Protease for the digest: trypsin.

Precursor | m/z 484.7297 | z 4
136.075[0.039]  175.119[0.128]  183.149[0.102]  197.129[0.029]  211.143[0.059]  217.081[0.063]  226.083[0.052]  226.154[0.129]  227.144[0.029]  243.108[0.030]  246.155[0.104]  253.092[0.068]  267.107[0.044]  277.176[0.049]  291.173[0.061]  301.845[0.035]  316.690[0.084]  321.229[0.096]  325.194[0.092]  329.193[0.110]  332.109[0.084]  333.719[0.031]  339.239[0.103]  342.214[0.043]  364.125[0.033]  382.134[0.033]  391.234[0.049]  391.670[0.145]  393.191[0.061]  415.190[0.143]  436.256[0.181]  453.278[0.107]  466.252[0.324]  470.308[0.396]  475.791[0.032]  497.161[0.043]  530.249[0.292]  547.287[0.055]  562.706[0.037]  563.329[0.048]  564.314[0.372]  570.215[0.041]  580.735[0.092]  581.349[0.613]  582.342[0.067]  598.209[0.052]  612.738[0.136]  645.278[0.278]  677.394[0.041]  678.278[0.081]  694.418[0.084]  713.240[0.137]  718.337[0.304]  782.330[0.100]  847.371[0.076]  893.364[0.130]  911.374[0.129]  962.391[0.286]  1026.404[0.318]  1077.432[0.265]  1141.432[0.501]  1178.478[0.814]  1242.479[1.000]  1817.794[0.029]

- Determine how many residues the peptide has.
  Its length is 16 residues.

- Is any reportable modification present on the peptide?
  Yes, it has oxidation on M14.

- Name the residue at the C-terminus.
  The residue is arginine (R).

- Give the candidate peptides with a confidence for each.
  KPLNQLTDDEHDHM[+15.9949]AR (confidence 0.99)

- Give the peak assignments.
    175.12 y1
  183.15 int PL-CO
  211.14 int PL
  217.08 int TD
  226.15 b2
  227.14 b4 2+
  243.11 int NQ
  246.16 y2
  253.09 int HD
  267.11 int EH
  291.17 b5 2+
  321.23 b3-H2O
  329.19 y3-CH4SO
  332.11 int TDD
  339.24 b3
  364.13 int DEH-H2O
  382.13 int DEH
  391.67 y6 2+
  393.19 y3
  436.26 b4-NH3
  453.28 b4
  466.25 y4-CH4SO
  497.16 int DDEH
  530.25 y4
  562.71 y9-NH3 2+
  563.33 b5-H2O
  564.31 b5-NH3
  612.74 y10-H2O 2+
  645.28 y5
  677.39 b6-NH3
  678.28 y11 2+
  694.42 b6
  718.34 y6-CH4SO
  782.33 y6
  847.37 y14-NH3 2+
  893.36 y7-H2O
  911.37 y7
  1026.40 y8
  1077.43 y9-CH4SO
  1141.43 y9
  1178.48 y10-CH4SO
  1242.48 y10

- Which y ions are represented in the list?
  y1, y2, y3, y4, y5, y6, y7, y8, y9, y10 and y11.

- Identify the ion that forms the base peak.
  The signal at m/z 1242.479 is annotated y10: the last 10 residues (TDDEHDHMAR), charge 1+.